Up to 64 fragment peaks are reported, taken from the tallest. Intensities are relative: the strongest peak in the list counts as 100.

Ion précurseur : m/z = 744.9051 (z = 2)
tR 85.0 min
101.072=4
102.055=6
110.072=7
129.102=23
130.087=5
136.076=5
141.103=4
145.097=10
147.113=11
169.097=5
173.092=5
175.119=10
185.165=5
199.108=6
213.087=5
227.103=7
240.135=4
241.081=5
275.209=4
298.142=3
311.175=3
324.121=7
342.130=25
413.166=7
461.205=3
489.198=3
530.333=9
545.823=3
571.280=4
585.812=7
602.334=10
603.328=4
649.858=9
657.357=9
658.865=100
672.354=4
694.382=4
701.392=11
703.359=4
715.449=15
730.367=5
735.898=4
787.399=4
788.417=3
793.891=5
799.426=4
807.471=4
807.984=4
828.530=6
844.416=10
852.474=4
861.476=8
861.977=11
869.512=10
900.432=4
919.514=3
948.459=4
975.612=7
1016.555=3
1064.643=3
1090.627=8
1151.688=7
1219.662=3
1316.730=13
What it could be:
1. TAPEDFLGKGPTKK [secure, 99%]
Modified residues: none; Monoisotopic mass: 1487.7984 Da; Precursor mass error: -1.8 ppm; Bond coverage: 10 of 13; Precursor neutral mass: 1487.796 Da
Identified fragments: {"147.113": "y1", "275.209": "y2", "530.333": "y5", "715.449": "y7", "828.530": "y8", "975.612": "y9", "1090.627": "y10", "545.823": "y10++", "1219.662": "y11", "1316.730": "y12", "658.865": "y12++", "694.382": "y13++", "173.092": "b2", "129.102": "y1-H2O", "130.087": "y1-NH3", "649.858": "y12-H2O++", "145.097": "a2", "735.898": "precursor-H2O++", "141.103": "internal-AP-CO", "169.097": "internal-AP", "199.108": "internal-PT", "227.103": "internal-PE", "298.142": "internal-APE", "324.121": "internal-PED-H2O", "342.130": "internal-PED", "413.166": "internal-APED", "489.198": "internal-PEDF", "102.055": "imm. E"}

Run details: The specimen is from Homo sapiens. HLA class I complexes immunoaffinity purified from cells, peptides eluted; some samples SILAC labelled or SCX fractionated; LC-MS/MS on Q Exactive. Fragmentation = HCD.